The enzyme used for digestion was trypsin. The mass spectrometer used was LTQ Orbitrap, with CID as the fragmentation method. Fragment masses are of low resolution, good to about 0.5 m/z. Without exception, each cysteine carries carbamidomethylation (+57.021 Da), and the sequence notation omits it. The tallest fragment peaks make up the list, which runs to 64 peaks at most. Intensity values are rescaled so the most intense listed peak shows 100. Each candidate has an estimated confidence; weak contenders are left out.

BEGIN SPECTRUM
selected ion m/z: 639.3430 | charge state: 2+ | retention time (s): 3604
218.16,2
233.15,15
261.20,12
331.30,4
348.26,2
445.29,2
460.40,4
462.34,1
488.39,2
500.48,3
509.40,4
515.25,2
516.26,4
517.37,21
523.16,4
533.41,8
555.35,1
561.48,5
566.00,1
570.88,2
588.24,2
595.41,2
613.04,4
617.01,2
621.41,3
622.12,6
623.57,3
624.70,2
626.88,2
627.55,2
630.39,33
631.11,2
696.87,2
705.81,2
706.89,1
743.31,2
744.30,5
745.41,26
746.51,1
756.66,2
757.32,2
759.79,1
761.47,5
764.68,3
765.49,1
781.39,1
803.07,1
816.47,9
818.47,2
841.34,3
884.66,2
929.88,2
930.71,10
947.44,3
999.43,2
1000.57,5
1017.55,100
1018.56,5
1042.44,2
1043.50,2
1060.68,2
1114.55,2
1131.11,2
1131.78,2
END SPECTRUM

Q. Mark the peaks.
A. y2 +AK at 218.16; y3 +I at 331.30; y4 +E at 460.40; y5 +G at 517.37; y7 +DI at 745.41; y8 +A at 816.47; y9 +N at 930.71; y10 +S at 1017.55; y10²⁺ at 509.40; b2 +FI at 261.20; b3 +S at 348.26; b5 +NA at 533.41; b7 +DI at 761.47; b8 +G at 818.47; b9 +E at 947.44; b10 +I at 1060.68; y10-NH3 at 1000.57; b5-H2O at 515.25; b5-NH3 at 516.26; b10-NH3 at 1043.50; b11-NH3 at 1114.55; a2 at 233.15; y7 isotope at 746.51; y10 isotope at 1018.56

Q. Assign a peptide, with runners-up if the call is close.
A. FISNADIGEIAK (confidence 0.99)

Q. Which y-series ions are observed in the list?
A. y2, y3, y4, y5, y7, y8, y9 and y10.

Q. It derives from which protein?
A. Aldo/keto reductase (GFL91_13215, A0A4R0BPL4, Rhizobium leguminosarum), residues 196 to 207; number of other genes with the same peptide: 1.